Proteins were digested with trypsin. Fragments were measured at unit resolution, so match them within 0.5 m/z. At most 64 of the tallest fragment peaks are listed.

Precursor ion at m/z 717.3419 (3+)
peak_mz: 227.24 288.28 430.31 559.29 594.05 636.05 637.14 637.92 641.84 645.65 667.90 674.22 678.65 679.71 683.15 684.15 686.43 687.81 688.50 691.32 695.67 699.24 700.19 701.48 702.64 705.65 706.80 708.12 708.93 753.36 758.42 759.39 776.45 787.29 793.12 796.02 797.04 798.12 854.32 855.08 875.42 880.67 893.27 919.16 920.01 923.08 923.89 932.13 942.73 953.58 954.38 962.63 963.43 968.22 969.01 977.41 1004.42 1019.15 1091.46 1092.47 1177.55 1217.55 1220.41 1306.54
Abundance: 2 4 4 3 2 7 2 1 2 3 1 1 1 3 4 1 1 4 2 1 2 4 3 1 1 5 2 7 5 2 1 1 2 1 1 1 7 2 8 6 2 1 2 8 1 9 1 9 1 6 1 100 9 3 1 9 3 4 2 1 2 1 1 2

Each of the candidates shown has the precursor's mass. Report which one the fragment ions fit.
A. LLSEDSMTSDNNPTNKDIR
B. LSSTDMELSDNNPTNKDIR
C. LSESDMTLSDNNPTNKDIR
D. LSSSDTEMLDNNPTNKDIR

Option A. Matched b and y ions: 14 for A, 7 for B, 6 for C and 5 for D.

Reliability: firm, 99%
Peak labels: 962.63 [y17++], 923.08 [b17-H2O++], 932.13 [b17++], 854.32 [y15++], 919.16 [y16++], 797.04 [y14++], 953.58 [y17-H2O++], 687.81 [y12++], 288.28 [y2+], 1019.15 [y18++]